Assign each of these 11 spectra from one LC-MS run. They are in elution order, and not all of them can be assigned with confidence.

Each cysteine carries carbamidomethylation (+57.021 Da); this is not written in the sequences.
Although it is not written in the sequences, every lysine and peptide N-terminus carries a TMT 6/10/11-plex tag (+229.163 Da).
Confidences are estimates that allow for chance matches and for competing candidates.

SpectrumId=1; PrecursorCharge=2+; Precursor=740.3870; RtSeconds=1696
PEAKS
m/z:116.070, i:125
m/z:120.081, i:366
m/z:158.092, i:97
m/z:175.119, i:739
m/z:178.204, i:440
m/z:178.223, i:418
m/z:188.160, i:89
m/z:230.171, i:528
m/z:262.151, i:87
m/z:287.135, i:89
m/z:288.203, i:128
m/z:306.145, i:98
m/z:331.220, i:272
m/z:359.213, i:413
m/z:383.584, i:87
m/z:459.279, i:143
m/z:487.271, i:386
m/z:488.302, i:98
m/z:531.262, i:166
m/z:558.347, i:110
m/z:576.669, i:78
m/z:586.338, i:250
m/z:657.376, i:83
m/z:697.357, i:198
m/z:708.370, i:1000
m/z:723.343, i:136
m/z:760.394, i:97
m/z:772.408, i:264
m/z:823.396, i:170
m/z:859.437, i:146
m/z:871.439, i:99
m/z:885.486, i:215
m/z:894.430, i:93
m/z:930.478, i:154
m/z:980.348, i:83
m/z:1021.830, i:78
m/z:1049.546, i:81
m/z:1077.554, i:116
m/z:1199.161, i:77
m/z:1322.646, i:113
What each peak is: 175.119 y1, 708.370 y6, 823.396 y7, 894.430 y8, 359.213 b1, 487.271 b2, 586.338 b3, 657.376 b4, 772.408 b5, 859.437 b6, 930.478 b7, 1077.554 b8, 158.092 y1-NH3, 287.135 y2-NH3, 331.220 a1, 459.279 a2, 558.347 a3, 1049.546 a8, 306.145 internal SAF, 120.081 imm(F), 230.171 tag ion
Matches:
1) EQVAN[+0.9840]SAFVER: 99%
Share of listed intensity explained: 67%; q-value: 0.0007; Order not fixed by the main ion series: V9-E10

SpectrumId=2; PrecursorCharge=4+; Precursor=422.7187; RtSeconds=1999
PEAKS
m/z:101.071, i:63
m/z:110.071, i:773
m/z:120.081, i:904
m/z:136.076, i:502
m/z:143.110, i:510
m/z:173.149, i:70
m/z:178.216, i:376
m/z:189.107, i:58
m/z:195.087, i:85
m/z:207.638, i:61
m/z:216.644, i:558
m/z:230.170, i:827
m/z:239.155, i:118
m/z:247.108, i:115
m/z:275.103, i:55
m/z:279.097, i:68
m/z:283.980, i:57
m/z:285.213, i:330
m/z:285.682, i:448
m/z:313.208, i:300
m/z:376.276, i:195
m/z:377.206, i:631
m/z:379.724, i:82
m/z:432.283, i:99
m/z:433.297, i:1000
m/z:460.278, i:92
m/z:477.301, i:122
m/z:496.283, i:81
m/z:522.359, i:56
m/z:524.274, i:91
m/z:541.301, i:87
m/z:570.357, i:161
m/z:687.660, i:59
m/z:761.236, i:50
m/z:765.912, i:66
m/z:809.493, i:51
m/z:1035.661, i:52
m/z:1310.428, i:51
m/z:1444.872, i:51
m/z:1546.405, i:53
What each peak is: 376.276 y1, 433.297 y2, 570.357 y3, 285.682 y3++, 379.724 y5++, 377.206 b1, 524.274 b2, 460.278 b2-CH4SO, 496.283 a2, 195.087 internal HG, 279.097 internal YD, 101.071 imm(Q), 110.071 imm(H), 120.081 imm(F), 136.076 imm(Y), 230.170 tag ion
Matches:
1) M[+15.9949]FQYDSTHGK: 99%
Share of listed intensity explained: 64%; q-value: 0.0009; Order not fixed by the main ion series: Q3-D5, S6-T7

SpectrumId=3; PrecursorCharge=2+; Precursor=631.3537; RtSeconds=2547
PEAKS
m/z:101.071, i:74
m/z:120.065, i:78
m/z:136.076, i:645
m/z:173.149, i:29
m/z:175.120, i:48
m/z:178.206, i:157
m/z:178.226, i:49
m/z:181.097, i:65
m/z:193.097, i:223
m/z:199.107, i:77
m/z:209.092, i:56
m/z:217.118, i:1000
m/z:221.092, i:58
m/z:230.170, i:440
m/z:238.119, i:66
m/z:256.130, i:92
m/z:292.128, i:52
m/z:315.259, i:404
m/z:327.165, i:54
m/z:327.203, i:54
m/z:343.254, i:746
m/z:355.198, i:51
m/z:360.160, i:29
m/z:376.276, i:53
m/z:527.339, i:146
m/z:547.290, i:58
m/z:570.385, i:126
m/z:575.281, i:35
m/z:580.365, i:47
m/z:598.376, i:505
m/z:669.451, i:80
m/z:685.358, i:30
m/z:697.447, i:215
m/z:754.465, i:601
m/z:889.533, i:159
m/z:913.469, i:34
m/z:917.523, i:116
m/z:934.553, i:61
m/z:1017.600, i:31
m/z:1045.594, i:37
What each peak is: 120.065 y1, 217.118 y2, 343.254 b1, 527.339 b3, 598.376 b4, 697.447 b5, 754.465 b6, 917.523 b7, 1045.594 b8, 199.107 y2-H2O, 327.165 y3-H2O, 580.365 b4-H2O, 315.259 a1, 570.385 a4, 669.451 a5, 889.533 a7, 1017.600 a8, 193.097 internal GY-CO, 221.092 internal GY, 238.119 internal PSA-H2O, 256.130 internal PSA, 292.128 internal YQ, 355.198 internal PSAV, 575.281 internal PSAVGY, 101.071 imm(Q), 136.076 imm(Y), 230.170 tag ion
Matches:
1) IPSAVGYQPT: 99%
Share of listed intensity explained: 89%; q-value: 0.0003; Order not fixed by the main ion series: P2-S3

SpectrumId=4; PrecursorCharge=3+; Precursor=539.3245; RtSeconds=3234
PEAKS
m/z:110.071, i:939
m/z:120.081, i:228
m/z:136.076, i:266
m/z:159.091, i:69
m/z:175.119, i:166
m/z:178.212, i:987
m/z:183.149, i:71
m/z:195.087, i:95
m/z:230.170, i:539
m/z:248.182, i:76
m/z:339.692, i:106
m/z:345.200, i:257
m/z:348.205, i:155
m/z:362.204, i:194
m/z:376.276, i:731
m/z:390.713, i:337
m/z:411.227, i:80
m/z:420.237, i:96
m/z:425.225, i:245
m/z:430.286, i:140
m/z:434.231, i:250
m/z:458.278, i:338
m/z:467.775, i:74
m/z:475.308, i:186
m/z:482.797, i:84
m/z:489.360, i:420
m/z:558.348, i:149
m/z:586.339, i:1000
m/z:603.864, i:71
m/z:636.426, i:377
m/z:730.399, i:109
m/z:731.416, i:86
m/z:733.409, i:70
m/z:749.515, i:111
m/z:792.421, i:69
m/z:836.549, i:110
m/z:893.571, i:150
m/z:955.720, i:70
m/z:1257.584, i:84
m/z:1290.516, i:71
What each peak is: 376.276 y1, 489.360 y2, 636.426 y3, 749.515 y4, 836.549 y5, 893.571 y6, 345.200 b1, 458.278 b2, 586.339 b3, 362.204 b4++, 390.713 b5++, 434.231 b6++, 425.225 b6-H2O++, 430.286 a2, 558.348 a3, 195.087 internal HG, 110.071 imm(H), 120.081 imm(F), 230.170 tag ion
Matches:
1) DLQHGSLFLK: 99%
Share of listed intensity explained: 68%; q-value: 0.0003; Order not fixed by the main ion series: none

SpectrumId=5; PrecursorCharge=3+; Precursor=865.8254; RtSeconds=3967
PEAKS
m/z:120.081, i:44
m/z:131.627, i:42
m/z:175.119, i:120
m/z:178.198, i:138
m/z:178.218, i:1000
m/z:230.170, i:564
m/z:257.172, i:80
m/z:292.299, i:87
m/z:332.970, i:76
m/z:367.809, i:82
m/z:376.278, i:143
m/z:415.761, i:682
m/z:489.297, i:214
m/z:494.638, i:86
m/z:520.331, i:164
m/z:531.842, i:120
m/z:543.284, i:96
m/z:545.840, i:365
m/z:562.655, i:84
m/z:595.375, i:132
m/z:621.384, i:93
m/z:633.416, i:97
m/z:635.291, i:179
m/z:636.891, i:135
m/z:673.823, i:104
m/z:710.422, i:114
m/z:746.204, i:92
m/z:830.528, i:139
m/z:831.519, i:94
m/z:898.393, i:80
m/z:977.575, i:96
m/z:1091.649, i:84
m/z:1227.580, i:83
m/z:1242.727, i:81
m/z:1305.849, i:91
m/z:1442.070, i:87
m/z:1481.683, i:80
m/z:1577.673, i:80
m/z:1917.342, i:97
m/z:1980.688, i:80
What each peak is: 376.278 y1, 520.331 y3, 633.416 y4, 830.528 b4, 415.761 b4++, 977.575 b5, 489.297 b5++, 545.840 b6++, 595.375 b7++, 710.422 b9++, 636.891 b8-H2O++, 120.081 imm(F), 230.170 tag ion
Matches:
1) KGADFLVTEVENGGSLGSK: 90%
Share of listed intensity explained: 46%; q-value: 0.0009; Order not fixed by the main ion series: K1-D4, T8-E9, V10-S15, G17-S18

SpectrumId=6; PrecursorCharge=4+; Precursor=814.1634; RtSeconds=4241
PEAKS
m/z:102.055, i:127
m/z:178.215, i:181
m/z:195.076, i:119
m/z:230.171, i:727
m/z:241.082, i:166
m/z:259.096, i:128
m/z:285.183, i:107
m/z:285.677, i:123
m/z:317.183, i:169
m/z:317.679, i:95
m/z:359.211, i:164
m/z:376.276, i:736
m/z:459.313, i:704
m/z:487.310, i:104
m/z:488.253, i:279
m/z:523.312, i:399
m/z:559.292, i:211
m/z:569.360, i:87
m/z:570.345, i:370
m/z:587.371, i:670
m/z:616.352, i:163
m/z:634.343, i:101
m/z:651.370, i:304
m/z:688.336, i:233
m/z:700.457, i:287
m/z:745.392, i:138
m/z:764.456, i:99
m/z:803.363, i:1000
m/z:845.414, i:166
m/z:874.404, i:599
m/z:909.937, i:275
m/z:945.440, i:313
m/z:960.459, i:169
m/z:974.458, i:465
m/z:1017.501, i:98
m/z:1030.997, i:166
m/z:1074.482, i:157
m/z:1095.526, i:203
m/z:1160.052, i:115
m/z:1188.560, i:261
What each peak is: 376.276 y1, 523.312 y2, 651.370 y3, 764.456 y4, 359.211 b1, 488.253 b2, 559.292 b3, 688.336 b4, 803.363 b5, 874.404 b6, 945.440 b7, 1074.482 b8, 845.414 b11++, 909.937 b12++, 974.458 b13++, 1030.997 b14++, 1095.526 b15++, 1160.052 b16++, 1188.560 b17++, 459.313 y2-CH4SO, 587.371 y3-CH4SO, 634.343 y3-NH3, 317.679 y3-NH3++, 700.457 y4-CH4SO, 487.310 internal EK, 616.352 internal EEK, 745.392 internal EEEK, 102.055 imm(E), 230.171 tag ion
Matches:
1) EEAEDAAEEEKEELEEGLLQM[+15.9949]K picked at isotope +1: 99%
Share of listed intensity explained: 84%; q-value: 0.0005; Order not fixed by the main ion series: E9-K11

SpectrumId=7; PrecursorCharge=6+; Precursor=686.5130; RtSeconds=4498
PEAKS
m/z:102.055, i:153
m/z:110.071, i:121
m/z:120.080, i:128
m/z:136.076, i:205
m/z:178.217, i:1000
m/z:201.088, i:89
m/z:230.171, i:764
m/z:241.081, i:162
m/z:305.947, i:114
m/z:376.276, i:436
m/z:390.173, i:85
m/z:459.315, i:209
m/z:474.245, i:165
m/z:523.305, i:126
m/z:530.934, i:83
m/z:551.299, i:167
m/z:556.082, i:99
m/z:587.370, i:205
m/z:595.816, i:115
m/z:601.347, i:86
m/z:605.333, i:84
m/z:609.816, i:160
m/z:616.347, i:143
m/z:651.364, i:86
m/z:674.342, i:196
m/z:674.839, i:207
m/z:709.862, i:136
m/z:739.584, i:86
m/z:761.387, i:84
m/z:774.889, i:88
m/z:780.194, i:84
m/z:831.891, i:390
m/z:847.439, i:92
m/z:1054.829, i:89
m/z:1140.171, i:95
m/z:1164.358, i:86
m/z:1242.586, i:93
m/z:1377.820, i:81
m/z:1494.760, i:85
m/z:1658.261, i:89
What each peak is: 376.276 y1, 523.305 y2, 651.364 y3, 474.245 b2, 609.816 b6++, 674.342 b7++, 709.862 b8++, 831.891 b10++, 459.315 y2-CH4SO, 587.370 y3-CH4SO, 616.347 internal EEK, 102.055 imm(E), 230.171 tag ion, 674.839 b7++ isotope
Matches:
1) EDEEKEEAEDAAEEEKEELEEGLLQM[+15.9949]K picked at isotope +2: 90%
Share of listed intensity explained: 48%; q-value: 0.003; Order not fixed by the main ion series: E1-D2, E3-E6, E9-D10, A11-L24

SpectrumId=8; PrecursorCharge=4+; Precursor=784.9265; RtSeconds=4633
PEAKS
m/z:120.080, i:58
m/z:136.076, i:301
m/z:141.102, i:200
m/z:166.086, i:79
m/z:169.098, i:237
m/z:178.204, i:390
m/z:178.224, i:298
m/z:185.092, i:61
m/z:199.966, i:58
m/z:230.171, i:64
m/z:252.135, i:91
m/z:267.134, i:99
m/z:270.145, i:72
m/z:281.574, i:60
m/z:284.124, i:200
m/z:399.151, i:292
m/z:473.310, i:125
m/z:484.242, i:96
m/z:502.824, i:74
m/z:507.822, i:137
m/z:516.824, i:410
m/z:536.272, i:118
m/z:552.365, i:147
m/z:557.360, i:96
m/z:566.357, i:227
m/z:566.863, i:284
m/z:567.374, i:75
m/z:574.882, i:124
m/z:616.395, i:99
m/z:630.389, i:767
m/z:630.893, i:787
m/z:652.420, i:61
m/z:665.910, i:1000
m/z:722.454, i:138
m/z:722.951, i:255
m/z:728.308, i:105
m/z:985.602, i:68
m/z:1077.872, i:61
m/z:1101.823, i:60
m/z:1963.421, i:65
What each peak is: 166.086 y1, 267.134 y2, 536.272 y5, 473.310 b5++, 516.824 b6++, 566.357 b7++, 630.389 b8++, 665.910 b9++, 722.454 b10++, 507.822 b6-H2O++, 557.360 b7-H2O++, 141.102 internal PA-CO, 169.098 internal PA, 252.135 internal PAT-H2O, 270.145 internal PAT, 284.124 internal PAD, 399.151 internal PADD, 120.080 imm(F), 136.076 imm(Y), 230.171 tag ion, 566.863 b7++ isotope, 630.893 b8++ isotope
Matches:
1) KGSITSVQAIYVPADDLTDPAPATTF: 90%
Share of listed intensity explained: 73%; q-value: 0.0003; Order not fixed by the main ion series: K1-T5, Y11-A21, P22-T24

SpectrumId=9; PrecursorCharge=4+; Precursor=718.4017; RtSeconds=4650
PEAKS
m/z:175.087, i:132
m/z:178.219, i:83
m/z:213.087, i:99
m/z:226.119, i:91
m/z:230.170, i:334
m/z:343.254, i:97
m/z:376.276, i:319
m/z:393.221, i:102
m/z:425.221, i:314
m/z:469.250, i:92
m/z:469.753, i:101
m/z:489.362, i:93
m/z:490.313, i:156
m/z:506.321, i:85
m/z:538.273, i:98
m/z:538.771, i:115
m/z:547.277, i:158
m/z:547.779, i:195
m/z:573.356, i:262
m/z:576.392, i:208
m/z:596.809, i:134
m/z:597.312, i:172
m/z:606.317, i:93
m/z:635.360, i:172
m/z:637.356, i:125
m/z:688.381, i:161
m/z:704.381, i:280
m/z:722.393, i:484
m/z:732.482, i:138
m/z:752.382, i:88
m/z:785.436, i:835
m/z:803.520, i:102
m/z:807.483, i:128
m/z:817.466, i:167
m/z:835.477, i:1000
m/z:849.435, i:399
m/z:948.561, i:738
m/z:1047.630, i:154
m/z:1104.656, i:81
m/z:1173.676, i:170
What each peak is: 376.276 y1, 343.254 b1, 506.321 b2, 635.360 b3, 722.393 b4, 835.477 b5, 948.561 b6, 1047.630 b7, 1104.656 b8, 704.381 b4-H2O, 817.466 b5-H2O, 1173.676 b9-H2O, 807.483 a5, 213.087 internal PD, 230.170 tag ion
Matches:
1) LYESLLVGSLPDM[+15.9949]N[+0.9840]KMLDK: 85%
2) another sequence or form: 15%
Share of listed intensity explained: 49%; Order not fixed by the main ion series: S9-D18

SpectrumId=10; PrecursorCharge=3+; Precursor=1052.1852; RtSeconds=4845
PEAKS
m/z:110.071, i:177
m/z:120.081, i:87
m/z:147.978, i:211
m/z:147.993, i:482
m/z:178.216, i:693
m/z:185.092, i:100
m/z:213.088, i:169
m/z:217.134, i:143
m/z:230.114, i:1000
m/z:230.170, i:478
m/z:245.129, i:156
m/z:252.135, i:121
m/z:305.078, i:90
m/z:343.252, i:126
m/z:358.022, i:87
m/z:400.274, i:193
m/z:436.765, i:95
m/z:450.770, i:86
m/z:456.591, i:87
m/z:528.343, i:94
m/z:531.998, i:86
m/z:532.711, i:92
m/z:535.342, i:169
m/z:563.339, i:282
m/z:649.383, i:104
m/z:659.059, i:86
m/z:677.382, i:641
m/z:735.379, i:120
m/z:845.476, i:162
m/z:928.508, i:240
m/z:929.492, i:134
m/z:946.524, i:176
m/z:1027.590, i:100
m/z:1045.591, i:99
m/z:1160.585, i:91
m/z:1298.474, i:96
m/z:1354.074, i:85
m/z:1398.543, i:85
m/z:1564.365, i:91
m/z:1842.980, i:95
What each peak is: 230.114 y2, 343.252 b1, 400.274 b2, 563.339 b3, 677.382 b4, 845.476 b6, 946.524 b7, 1045.591 b8, 213.088 y2-NH3, 928.508 b7-H2O, 929.492 b7-NH3, 1027.590 b8-H2O, 535.342 a3, 649.383 a4, 185.092 internal PS, 217.134 internal PF-CO, 245.129 internal PF, 110.071 imm(H), 120.081 imm(F), 230.170 tag ion
Matches:
1) IGYNPATVPFVPISGWHGDNM[+15.9949]LEPSPN: 65%
2) IGYNPATVPFVPISGW[+15.9949]HGDNMLEPSPN: 15%
3) another sequence or form: 20%

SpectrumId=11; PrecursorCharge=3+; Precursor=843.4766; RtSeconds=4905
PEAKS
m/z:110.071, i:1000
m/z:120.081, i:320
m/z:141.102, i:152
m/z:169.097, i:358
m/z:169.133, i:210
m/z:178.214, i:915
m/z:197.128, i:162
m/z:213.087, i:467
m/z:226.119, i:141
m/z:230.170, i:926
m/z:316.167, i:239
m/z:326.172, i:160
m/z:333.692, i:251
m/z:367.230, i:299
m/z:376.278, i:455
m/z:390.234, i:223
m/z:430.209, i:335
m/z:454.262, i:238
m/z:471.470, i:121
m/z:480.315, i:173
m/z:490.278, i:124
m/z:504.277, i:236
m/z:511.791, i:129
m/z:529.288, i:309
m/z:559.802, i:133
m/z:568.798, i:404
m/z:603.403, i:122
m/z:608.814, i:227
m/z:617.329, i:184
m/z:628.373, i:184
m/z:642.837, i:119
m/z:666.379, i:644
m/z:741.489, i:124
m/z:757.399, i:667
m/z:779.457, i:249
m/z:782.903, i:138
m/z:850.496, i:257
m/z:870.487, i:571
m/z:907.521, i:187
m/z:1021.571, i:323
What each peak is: 367.230 b1, 480.315 b2, 666.379 b4, 333.692 b4++, 779.457 b5, 390.234 b5++, 850.496 b6, 907.521 b7, 454.262 b7++, 1021.571 b8, 559.802 b9++, 617.329 b10++, 757.399 y7-NH3, 608.814 b10-NH3++, 141.102 internal PA-CO, 169.097 internal PA, 169.133 internal PV-CO, 197.128 internal PV, 213.087 internal PD, 316.167 internal PAF, 326.172 internal PDL, 430.209 internal PAFN, 110.071 imm(H), 120.081 imm(F), 230.170 tag ion
Matches:
1) HIADLAGNPDLVLPVPAFNVIN: 75%
2) another sequence or form: 25%

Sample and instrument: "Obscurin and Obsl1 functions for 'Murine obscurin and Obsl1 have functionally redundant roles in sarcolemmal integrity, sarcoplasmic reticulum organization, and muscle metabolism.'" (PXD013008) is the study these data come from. The sample originates from Mus musculus. Recorded for this sample: run type: fraction series; material: tibialis anterior muscle. Digestion enzyme: trypsin. Instrument: LTQ Orbitrap Elite; fragmentation: HCD.